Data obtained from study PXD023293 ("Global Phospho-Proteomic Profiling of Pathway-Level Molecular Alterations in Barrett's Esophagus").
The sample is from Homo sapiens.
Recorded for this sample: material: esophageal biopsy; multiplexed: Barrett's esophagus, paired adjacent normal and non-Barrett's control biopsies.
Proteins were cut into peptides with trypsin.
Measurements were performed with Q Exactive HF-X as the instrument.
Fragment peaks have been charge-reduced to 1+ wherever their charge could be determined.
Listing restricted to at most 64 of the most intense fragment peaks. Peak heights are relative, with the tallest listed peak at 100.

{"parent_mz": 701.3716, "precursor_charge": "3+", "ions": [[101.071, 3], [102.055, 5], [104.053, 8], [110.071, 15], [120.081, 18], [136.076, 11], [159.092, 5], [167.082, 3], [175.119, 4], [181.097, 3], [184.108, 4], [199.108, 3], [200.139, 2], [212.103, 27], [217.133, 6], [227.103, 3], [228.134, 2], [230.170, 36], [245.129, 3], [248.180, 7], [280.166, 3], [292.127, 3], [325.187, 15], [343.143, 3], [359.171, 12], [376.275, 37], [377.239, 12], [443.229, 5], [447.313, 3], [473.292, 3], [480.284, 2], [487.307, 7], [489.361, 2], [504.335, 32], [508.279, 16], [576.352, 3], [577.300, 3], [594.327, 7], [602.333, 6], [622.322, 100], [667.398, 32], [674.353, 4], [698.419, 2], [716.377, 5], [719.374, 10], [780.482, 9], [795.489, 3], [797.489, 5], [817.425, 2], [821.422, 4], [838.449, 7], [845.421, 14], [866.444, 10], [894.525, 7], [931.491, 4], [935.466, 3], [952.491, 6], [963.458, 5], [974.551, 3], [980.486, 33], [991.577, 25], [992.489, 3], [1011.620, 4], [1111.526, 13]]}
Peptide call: (tmt)-FMNPFNMPNLYQK(tmt) (0.99)
Modified residues: a TMT 6/10/11-plex tag on the N-terminus and a TMT 6/10/11-plex tag on K13; Formula: C92[13C]8H150N20[15N]2O23S2; Calculated mass: 2101.0895 Da; Error: +1.7 ppm; Cleavages seen: 12 of 12; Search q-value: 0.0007; From protein: Stress-induced-phosphoprotein 1 (STIP1, P31948); Precursor neutral mass: 2101.093 Da
Marked peaks: imm Q = 101.071; imm M = 104.053; imm F = 120.081; imm Y = 136.076; NP-CO internal = 184.108; NL-CO internal = 200.139; NP internal = 212.103; PF-CO internal = 217.133; NL internal = 228.134; cleaved tag = 230.170; PF internal = 245.129; YQ internal = 292.127; PNL internal = 325.187; MNP internal = 343.143; NPF internal = 359.171; y1 = 376.275; b1 = 377.239; a2 = 480.284; y2-NH3 = 487.307; y2 = 504.335; b2 = 508.279; a3 = 594.327; b3 = 622.322; y3 = 667.398; b4 = 719.374; y4 = 780.482; a5 = 838.449; b5 = 866.444; y5 = 894.525; a6 = 952.491; b6-NH3 = 963.458; y6-NH3 = 974.551; b6 = 980.486; y6 = 991.577; b7 = 1111.526